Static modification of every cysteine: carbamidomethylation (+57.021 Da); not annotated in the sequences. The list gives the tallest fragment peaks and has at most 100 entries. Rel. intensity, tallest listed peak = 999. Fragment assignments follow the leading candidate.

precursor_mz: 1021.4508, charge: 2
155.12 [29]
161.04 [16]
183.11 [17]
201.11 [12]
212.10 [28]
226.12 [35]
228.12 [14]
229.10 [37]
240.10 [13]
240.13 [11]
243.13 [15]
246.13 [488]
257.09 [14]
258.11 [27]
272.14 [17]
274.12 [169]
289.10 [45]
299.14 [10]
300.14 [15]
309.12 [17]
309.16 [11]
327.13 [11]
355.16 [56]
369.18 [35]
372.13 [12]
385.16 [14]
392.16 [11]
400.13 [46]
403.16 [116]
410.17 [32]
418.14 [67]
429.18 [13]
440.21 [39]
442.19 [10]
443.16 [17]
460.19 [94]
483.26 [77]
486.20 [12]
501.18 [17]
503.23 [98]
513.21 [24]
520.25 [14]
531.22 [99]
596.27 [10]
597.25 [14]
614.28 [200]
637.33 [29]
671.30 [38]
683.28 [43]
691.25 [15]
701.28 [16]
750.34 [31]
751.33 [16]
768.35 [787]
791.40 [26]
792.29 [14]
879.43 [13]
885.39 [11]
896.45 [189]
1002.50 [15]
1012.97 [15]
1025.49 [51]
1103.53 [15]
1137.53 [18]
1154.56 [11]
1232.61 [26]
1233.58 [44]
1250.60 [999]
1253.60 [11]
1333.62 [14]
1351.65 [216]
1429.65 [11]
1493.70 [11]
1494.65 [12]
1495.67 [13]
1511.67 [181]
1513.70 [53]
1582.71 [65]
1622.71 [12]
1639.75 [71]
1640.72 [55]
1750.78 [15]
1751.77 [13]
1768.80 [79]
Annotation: 246.13 is a2 | 274.12 is b2 | 385.16 is b3-H2O | 403.16 is b3 | 460.19 is b4 | 751.33 is b12²⁺ | 1582.71 is y12 | 1622.71 is y13-NH3 | 1639.75 is y13 | 1750.78 is y14-H2O | 1751.77 is y14-NH3 | 1768.80 is y14
ID: CLEGWEIYQANHSCFK
Match probability: 0.90
Modified residues: only the fixed ones | Monoisotopic mass: 2040.8822 Da | Precursor mass error: +2.4 ppm | Share of listed intensity explained: 21% | Backbone bonds with an ion: 4 of 15 | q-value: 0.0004 | Source protein: C-type lectin domain-containing protein (NEMVEDRAFT_v1g88266, A7RP19) | Location: 1-16 | Organism: Nematostella vectensis | Order not fixed by the main ion series: C1-L2, W5-H12, S13-K16

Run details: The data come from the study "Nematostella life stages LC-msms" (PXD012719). Sampled organism(s): Nematostella vectensis. Protease for the digest: trypsin. The instrument in this experiment was Q Exactive. Processing: isotope clusters collapsed and converted to charge 1; other peaks left as measured.